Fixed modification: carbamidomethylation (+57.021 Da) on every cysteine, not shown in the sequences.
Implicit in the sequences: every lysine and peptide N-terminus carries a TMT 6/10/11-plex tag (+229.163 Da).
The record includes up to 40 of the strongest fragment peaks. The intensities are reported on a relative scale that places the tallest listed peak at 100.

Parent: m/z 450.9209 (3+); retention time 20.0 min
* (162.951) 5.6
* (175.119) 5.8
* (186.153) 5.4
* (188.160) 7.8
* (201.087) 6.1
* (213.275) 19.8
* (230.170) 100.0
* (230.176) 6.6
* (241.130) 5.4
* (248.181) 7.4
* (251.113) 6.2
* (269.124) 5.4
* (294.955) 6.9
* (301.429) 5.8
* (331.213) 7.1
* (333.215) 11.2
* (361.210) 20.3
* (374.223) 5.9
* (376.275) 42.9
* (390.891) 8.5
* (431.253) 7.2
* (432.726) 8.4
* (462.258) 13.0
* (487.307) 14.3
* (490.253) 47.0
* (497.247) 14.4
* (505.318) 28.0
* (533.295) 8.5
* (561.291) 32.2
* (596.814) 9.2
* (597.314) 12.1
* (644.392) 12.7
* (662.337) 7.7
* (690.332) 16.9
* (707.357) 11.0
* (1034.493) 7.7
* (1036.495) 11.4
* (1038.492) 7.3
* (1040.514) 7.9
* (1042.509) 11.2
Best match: MEAEREK
Confidence in the match: 98%
Other contenders: none
Modified residues: only the fixed ones; Molecular formula: C51[13C]8H101N13[15N]2O18S; Cleavages seen: 6 of 6; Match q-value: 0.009; Residues the ladder does not order: none
Fragment ions: 201.087 int. EA, 230.170 tag ion, 331.213 y_3(2+), 333.215 a_1, 361.210 b_1, 376.275 y_1, 431.253 y_5(2+), 462.258 a_2, 487.307 y_2-H2O, 490.253 b_2, 505.318 y_2, 533.295 a_3, 561.291 b_3, 644.392 y_3-NH3, 662.337 a_4, 690.332 b_4

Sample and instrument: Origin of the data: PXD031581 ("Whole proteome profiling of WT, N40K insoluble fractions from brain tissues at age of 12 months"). The sample under study is from Mus musculus. Sample details: run type: fraction series; material: hippocampus; time: 12 months of age; extract: RIPA-insoluble fraction (8 M urea, 2% SDS); tmt mix: wild type and N40K transgenic; fraction: 29. The proteins were cleaved with trypsin. Fragment spectra were generated by HCD and measured on Q Exactive HF.